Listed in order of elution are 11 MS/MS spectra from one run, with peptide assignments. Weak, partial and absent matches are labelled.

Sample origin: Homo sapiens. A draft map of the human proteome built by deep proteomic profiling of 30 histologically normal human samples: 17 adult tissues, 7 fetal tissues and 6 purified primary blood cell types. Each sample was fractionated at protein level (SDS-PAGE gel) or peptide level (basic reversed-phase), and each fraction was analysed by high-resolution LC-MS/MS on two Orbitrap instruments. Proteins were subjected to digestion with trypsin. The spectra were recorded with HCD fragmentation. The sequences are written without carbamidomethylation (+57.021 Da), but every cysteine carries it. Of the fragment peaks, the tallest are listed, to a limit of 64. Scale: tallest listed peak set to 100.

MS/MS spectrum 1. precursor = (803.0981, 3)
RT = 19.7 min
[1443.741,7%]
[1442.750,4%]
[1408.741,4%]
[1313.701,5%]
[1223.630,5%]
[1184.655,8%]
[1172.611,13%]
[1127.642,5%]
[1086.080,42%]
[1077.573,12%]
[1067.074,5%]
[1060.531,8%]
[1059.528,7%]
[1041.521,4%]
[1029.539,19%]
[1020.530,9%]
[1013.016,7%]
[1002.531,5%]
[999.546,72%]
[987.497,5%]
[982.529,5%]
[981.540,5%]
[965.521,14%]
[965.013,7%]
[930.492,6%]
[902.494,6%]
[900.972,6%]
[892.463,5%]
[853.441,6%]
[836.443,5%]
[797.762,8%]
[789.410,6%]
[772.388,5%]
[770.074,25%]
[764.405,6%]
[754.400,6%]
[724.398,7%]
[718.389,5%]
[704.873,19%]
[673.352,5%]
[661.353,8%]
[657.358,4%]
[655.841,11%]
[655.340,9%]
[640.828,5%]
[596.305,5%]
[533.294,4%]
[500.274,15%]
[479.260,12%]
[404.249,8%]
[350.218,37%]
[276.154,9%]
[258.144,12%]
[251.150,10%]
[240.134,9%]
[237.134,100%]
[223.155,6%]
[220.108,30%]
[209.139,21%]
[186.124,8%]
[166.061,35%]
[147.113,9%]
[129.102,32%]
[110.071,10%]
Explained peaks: 147.11 = y1; 276.15 = y2; 404.25 = y3; 533.29 = y4; 661.35 = y5; 789.41 = y6; 902.49 = y7; 999.55 = y8; 500.27 = y8++; 1127.64 = y9; 1184.66 = y10; 1313.70 = y11; 657.36 = y11++; 1442.75 = y12; 836.44 = y14++; 900.97 = y15++; 965.01 = y16++; 1029.54 = y17++; 1086.08 = y18++; 770.07 = y19+++; 237.13 = b2; 350.22 = b3; 479.26 = b4; 240.13 = b4++; 1223.63 = b10; 640.83 = b11++; 1408.74 = b12; 704.87 = b12++; 1002.53 = b17++; 129.10 = y1-H2O; 258.14 = y2-H2O; 772.39 = y6-NH3; 981.54 = y8-H2O; 982.53 = y8-NH3; 892.46 = y15-NH3++; 1020.53 = y17-H2O++; 718.39 = b6-H2O; 209.14 = a2; 186.12 = int(GK); 223.16 = int(HL-CO); 251.15 = int(HL); 596.31 = int(PLQQE); 724.40 = int(PLQQEK); 110.07 = imm(H); 965.52 = y16++ isotope; 1443.74 = y12 isotope
Likeliest peptide: VHLEKETKEEGKPLQQEKEK
Match confidence: secure, 99%

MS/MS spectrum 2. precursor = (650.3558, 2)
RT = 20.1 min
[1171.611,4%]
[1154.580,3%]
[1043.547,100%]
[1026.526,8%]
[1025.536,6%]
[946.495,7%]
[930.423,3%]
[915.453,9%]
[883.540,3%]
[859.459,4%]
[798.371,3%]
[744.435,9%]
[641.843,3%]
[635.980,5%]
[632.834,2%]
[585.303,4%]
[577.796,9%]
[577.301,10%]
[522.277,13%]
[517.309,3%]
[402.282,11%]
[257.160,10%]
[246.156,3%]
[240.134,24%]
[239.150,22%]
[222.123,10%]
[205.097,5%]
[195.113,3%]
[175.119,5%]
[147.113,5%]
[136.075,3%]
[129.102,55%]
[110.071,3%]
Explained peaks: 147.11 = y1; 402.28 = y3; 517.31 = y4; 744.44 = y6; 859.46 = y7; 946.50 = y8; 1043.55 = y9; 522.28 = y9++; 1171.61 = y10; 257.16 = b2; 577.30 = b10++; 129.10 = y1-H2O; 1025.54 = y9-H2O; 1026.53 = y9-NH3; 1154.58 = y10-NH3; 577.80 = y10-NH3++; 239.15 = b2-H2O; 240.13 = b2-NH3; 641.84 = p-NH3++
Likeliest peptide: KQPSN[Deamidated]NLDRVK
Match confidence: secure, 98%

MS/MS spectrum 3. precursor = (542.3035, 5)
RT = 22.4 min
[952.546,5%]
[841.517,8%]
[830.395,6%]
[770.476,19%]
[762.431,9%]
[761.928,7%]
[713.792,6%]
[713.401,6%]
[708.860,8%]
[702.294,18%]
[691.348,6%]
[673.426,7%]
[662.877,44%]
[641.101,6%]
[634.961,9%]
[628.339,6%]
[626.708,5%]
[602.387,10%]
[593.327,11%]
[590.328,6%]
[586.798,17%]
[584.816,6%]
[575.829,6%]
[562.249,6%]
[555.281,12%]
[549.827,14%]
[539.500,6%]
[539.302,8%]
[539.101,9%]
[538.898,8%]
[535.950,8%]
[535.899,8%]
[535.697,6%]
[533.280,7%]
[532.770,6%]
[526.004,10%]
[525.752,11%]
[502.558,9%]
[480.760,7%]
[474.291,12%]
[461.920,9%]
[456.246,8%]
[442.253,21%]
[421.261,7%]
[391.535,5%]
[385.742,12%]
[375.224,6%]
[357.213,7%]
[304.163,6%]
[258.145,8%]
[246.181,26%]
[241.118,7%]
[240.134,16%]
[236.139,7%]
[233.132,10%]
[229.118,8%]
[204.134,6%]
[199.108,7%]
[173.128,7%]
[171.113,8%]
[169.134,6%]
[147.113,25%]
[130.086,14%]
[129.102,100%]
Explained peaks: 147.11 = y1; 246.18 = y2; 375.22 = y3; 474.29 = y4; 602.39 = y5; 673.43 = y6; 770.48 = y7; 385.74 = y7++; 841.52 = y8; 421.26 = y8++; 549.83 = y10++; 662.88 = y12++; 442.25 = y12+++; 713.40 = y13++; 761.93 = y14++; 626.71 = y17+++; 258.15 = b2; 702.29 = b6; 830.40 = b7; 593.33 = b10++; 461.92 = b12+++; 129.10 = y1-H2O; 130.09 = y1-NH3; 357.21 = y3-H2O; 952.55 = y9-H2O; 240.13 = b2-H2O; 241.12 = b2-NH3; 584.82 = b10-NH3++; 538.90 = p-NH3^5; 171.11 = int(PT-CO); 199.11 = int(PT); 229.12 = int(VE); 456.25 = int(TPEK); 555.28 = int(PEKEA); 539.10 = p-NH3^5 isotope; 539.30 = p-NH3^5 2nd isotope; 539.50 = p-NH3^5 3rd isotope; 762.43 = y14++ isotope
Likeliest peptide: KEEAEDKKKVPTPEKEAPAKVEVK
Match confidence: secure, 99%

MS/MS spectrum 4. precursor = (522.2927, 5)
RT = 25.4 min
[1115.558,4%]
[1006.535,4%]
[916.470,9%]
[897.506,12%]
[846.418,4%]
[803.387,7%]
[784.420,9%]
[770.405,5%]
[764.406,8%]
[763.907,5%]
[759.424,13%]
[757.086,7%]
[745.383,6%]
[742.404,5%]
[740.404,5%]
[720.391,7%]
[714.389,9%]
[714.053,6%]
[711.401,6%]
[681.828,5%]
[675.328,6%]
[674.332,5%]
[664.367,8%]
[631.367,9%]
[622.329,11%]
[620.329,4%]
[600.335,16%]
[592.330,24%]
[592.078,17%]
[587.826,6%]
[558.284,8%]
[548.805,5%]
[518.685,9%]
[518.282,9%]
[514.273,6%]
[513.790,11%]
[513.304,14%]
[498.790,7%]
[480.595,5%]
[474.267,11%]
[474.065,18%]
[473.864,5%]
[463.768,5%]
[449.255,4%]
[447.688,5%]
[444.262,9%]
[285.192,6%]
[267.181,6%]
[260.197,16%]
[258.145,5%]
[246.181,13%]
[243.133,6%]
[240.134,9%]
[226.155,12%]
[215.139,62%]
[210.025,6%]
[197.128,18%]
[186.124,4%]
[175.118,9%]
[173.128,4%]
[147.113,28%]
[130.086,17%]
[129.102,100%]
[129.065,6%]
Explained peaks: 147.11 = y1; 246.18 = y2; 600.34 = y5; 1115.56 = y9; 558.28 = y9++; 622.33 = y10++; 720.39 = y12++; 480.60 = y12+++; 763.91 = y13++; 1006.54 = y17++; 714.05 = y18+++; 473.86 = y20^5; 243.13 = b2; 129.10 = y1-H2O; 130.09 = y1-NH3; 711.40 = y6-NH3; 215.14 = a2; 518.69 = p-H2O^5; 714.39 = y18+++ isotope; 764.41 = y13++ isotope
Likeliest peptide: EIPKKEEVKSPVKEEEKPQEVK
Match confidence: probable, 90%

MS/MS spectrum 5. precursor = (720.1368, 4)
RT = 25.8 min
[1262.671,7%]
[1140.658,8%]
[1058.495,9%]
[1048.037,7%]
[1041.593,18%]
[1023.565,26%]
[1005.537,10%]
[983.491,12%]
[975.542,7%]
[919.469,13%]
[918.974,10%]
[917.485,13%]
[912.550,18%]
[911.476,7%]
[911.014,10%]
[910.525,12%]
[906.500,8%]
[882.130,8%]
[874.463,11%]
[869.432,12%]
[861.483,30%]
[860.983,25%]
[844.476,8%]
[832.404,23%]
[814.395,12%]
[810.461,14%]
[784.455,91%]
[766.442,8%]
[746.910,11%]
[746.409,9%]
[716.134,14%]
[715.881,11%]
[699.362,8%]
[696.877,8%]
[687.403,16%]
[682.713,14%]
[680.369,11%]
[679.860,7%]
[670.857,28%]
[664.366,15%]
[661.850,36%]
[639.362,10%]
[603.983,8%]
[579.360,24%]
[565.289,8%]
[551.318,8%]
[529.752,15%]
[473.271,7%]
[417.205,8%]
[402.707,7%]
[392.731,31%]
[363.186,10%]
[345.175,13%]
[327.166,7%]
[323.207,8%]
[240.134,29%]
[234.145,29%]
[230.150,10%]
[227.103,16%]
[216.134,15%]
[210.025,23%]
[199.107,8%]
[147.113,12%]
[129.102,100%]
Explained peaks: 147.11 = y1; 234.15 = y2; 363.19 = y3; 687.40 = y6; 784.46 = y7; 392.73 = y7++; 912.55 = y8; 1041.59 = y9; 1140.66 = y10; 639.36 = y11++; 696.88 = y12++; 746.41 = y13++; 810.46 = y14++; 860.98 = y15++; 910.53 = y16++; 1023.57 = y18++; 682.71 = y18+++; 345.18 = b3; 473.27 = b4; 832.40 = b7; 1058.50 = b9; 529.75 = b9++; 869.43 = b15++; 918.97 = b16++; 983.49 = b17++; 882.13 = b23+++; 129.10 = y1-H2O; 216.13 = y2-H2O; 766.44 = y7-H2O; 240.13 = b2-H2O; 327.17 = b3-H2O; 814.40 = b7-H2O; 230.15 = a2; 715.88 = p-NH3++++; 199.11 = int(TP); 227.10 = int(PE); 323.21 = int(KPP); 551.32 = int(PPKVE); 716.13 = p-NH3++++ isotope; 746.91 = y13++ isotope; 861.48 = y15++ isotope; 919.47 = b16++ isotope
Likeliest peptide: KESKEETPEVTKVN[Deamidated]HVEKPPKVESK
Match confidence: secure, 99%

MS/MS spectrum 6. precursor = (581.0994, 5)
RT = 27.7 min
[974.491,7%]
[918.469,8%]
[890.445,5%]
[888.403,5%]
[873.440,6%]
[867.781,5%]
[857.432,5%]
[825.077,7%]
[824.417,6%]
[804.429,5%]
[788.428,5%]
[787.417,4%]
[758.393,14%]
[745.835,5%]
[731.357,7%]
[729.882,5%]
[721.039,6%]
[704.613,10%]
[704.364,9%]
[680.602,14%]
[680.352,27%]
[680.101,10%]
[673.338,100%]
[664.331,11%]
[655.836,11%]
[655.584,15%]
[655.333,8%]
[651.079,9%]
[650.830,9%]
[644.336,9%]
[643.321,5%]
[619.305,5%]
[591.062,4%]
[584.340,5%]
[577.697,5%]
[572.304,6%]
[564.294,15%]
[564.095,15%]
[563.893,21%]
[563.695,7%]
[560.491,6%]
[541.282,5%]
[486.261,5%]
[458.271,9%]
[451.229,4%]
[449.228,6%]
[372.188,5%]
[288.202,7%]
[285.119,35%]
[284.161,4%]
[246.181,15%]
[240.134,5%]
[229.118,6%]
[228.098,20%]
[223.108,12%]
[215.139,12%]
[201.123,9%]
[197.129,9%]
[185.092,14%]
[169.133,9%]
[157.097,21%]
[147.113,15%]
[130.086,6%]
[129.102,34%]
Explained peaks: 147.11 = y1; 246.18 = y2; 890.45 = y7; 731.36 = y12++; 721.04 = y19+++; 787.42 = y21+++; 563.70 = y25^5; 185.09 = b2; 284.16 = b3; 129.10 = y1-H2O; 130.09 = y1-NH3; 157.10 = a2; 577.70 = p-NH3^5; 563.89 = y25^5 isotope; 564.10 = y25^5 2nd isotope; 564.29 = y25^5 3rd isotope
Likeliest peptide: SPVEEAKSKAEVGKGEQKEEEEKEVK
Match confidence: probable, 90%

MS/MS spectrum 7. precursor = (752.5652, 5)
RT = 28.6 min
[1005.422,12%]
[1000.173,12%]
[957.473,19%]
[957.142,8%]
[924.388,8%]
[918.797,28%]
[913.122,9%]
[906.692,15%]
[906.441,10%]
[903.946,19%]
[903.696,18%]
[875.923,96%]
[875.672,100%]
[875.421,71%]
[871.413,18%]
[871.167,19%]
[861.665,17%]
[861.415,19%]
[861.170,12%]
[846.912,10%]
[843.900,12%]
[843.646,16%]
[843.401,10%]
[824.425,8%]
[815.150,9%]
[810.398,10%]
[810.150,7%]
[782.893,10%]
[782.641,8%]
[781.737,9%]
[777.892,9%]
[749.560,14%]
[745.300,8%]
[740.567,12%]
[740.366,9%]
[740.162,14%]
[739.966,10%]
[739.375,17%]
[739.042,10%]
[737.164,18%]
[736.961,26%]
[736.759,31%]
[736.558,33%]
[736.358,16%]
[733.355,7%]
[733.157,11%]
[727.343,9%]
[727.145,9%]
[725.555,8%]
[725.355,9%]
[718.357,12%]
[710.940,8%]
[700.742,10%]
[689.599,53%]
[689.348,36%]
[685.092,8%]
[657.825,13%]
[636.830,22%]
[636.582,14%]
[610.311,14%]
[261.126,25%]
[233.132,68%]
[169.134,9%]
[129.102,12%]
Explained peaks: 610.31 = y14+++; 739.04 = y17+++; 781.74 = y18+++; 824.43 = y19+++; 918.80 = y22+++; 957.14 = y23+++; 261.13 = b2; 1005.42 = b9; 129.10 = y1-H2O; 233.13 = a2; 739.38 = y17+++ isotope; 957.47 = y23+++ isotope
Likeliest peptide: M[Oxidation]LGGEEEKDPDAQKKEEERQEALRQQEEERK
Match confidence: uncertain, 60%
Close rivals: none of these [uncertain, 40%]

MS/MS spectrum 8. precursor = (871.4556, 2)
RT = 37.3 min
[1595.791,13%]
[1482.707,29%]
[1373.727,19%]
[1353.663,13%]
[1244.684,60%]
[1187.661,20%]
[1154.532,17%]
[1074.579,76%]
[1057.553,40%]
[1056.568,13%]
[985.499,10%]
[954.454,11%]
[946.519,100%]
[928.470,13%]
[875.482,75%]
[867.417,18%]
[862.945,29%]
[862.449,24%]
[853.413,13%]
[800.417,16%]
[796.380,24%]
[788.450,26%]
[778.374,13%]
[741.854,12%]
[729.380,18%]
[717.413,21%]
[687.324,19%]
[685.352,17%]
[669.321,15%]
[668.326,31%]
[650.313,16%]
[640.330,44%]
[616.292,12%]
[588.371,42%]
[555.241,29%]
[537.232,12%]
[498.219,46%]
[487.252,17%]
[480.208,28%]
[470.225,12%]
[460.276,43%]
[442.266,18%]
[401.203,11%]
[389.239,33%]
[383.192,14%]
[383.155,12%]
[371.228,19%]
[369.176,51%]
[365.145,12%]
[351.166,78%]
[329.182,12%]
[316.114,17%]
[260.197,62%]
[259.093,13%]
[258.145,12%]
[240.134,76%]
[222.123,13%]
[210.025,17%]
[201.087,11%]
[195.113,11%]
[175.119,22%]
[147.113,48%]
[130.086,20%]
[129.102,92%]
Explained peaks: 147.11 = y1; 260.20 = y2; 389.24 = y3; 460.28 = y4; 588.37 = y5; 717.41 = y6; 788.45 = y7; 875.48 = y8; 946.52 = y9; 1074.58 = y10; 1187.66 = y11; 1244.68 = y12; 1373.73 = y13; 240.13 = b2; 369.18 = b3; 498.22 = b4; 555.24 = b5; 668.33 = b6; 796.38 = b7; 867.42 = b8; 954.45 = b9; 1154.53 = b11; 1353.66 = b13; 1482.71 = b14; 741.85 = b14++; 1595.79 = b15; 129.10 = y1-H2O; 130.09 = y1-NH3; 371.23 = y3-H2O; 442.27 = y4-H2O; 1056.57 = y10-H2O; 1057.55 = y10-NH3; 222.12 = b2-H2O; 351.17 = b3-H2O; 480.21 = b4-H2O; 537.23 = b5-H2O; 650.31 = b6-H2O; 778.37 = b7-H2O; 470.23 = a4; 640.33 = a6; 862.45 = p-H2O++; 862.95 = p-NH3++; 201.09 = int(AE); 258.15 = int(KE); 259.09 = int(EE); 316.11 = int(EEG); 329.18 = int(AEK)
Likeliest peptide: [Gln->pyro-Glu]-QKEEGLQASAEKAELK
Match confidence: secure, 99%

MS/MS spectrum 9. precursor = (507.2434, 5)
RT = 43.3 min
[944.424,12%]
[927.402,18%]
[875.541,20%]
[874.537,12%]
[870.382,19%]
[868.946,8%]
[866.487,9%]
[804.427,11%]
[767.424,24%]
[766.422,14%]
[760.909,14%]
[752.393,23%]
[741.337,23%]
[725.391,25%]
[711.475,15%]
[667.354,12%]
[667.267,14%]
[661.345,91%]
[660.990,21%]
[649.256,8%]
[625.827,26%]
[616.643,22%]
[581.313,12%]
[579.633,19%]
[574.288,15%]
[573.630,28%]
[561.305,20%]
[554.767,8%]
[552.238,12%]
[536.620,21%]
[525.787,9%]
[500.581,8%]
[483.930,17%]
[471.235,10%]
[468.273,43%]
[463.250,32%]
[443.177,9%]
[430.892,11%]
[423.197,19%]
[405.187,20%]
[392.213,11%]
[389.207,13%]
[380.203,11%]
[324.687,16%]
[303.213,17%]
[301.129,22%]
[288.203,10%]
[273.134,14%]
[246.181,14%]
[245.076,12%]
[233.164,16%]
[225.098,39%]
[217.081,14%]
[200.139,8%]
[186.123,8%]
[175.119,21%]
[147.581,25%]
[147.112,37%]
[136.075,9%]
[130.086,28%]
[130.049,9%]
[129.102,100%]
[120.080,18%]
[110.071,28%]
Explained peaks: 175.12 = y1; 303.21 = y2; 468.27 = y7++; 525.79 = y8++; 561.31 = y9++; 625.83 = y10++; 661.35 = y11++; 725.39 = y12++; 483.93 = y12+++; 760.91 = y13++; 804.43 = y14++; 536.62 = y14+++; 868.95 = y15++; 579.63 = y15+++; 660.99 = y17+++; 225.10 = b2; 423.20 = b4; 552.24 = b5; 667.27 = b6; 752.39 = y13-NH3++; 405.19 = b4-H2O; 649.26 = b6-H2O; 200.14 = int(AK); 217.08 = int(ES); 245.08 = int(ED); 443.18 = int(PTED); 110.07 = imm(H); 136.08 = imm(Y)
Likeliest peptide: HSPTEDEESAKAEADAYIREKR
Match confidence: secure, 99%

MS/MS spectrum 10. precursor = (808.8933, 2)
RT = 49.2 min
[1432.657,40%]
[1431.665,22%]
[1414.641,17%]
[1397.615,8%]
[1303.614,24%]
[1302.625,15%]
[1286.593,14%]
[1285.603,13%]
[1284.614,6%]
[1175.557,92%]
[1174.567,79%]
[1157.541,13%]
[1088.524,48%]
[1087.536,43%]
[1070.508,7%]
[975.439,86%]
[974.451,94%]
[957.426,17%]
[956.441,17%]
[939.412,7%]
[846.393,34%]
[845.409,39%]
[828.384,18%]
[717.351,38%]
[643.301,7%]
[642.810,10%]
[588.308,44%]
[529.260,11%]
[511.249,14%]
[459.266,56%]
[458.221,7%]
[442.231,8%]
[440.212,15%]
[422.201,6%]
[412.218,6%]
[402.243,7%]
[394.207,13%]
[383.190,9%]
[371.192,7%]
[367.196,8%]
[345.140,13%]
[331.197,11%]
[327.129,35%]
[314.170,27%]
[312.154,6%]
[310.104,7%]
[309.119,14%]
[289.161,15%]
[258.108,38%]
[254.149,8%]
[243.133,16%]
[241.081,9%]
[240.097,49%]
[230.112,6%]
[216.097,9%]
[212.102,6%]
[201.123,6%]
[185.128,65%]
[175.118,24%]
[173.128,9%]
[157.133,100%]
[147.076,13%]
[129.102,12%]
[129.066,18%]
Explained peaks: 175.12 = y1; 289.16 = y2; 402.24 = y3; 459.27 = y4; 588.31 = y5; 717.35 = y6; 845.41 = y7; 974.45 = y8; 1087.54 = y9; 1174.57 = y10; 1302.63 = y11; 1431.67 = y12; 185.13 = b2; 314.17 = b3; 442.23 = b4; 529.26 = b5; 828.38 = y7-NH3; 956.44 = y8-H2O; 957.43 = y8-NH3; 1070.51 = y9-NH3; 1284.61 = y11-H2O; 1285.60 = y11-NH3; 642.81 = y11-H2O++; 643.30 = y11-NH3++; 1414.64 = y12-NH3; 511.25 = b5-H2O; 157.13 = a2; 173.13 = int(SI-CO); 201.12 = int(SI); 216.10 = int(QS); 230.11 = int(EQ-CO); 240.10 = int(EQ-H2O); 243.13 = int(IE); 258.11 = int(EQ); 327.13 = int(EQS-H2O); 345.14 = int(EQS); 371.19 = int(IEQ); 458.22 = int(IEQS); 1432.66 = y12 isotope
Likeliest peptide: AIEQSIEQEEGLNR selected as M+1
Match confidence: favoured, 80%
Close rivals: AIEQSIEQ[Deamidated]EEGLNR [outside chance, 5%]

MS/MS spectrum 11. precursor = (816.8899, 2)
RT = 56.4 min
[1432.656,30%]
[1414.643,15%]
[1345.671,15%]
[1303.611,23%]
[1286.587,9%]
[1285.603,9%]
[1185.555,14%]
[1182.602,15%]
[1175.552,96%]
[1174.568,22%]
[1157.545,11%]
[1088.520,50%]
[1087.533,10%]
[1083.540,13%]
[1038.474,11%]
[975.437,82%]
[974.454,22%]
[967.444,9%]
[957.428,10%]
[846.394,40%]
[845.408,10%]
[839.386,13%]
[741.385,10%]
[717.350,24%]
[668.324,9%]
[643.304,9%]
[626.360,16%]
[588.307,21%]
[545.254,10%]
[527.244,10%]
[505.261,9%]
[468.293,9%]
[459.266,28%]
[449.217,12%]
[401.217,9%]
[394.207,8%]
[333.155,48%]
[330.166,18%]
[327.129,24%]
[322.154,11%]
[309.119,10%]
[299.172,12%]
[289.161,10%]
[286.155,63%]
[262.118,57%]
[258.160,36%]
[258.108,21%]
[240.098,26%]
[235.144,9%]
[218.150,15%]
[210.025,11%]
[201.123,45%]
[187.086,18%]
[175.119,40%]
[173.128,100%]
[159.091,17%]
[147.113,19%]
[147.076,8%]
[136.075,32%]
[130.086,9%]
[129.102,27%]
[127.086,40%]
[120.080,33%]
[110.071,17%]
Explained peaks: 175.12 = y1; 289.16 = y2; 459.27 = y4; 588.31 = y5; 717.35 = y6; 846.39 = y7; 975.44 = y8; 1088.52 = y9; 1175.55 = y10; 1303.61 = y11; 1432.66 = y12; 201.12 = b2; 330.17 = b3; 545.25 = b5; 957.43 = y8-H2O; 1157.55 = y10-H2O; 1285.60 = y11-H2O; 1286.59 = y11-NH3; 643.30 = y11-H2O++; 1414.64 = y12-H2O; 527.24 = b5-H2O; 173.13 = a2; 240.10 = int(EQ-H2O); 258.11 = int(EQ)
Likeliest peptide: SIEQSIEQ[Deamidated]EEGLNR
Match confidence: secure, 99%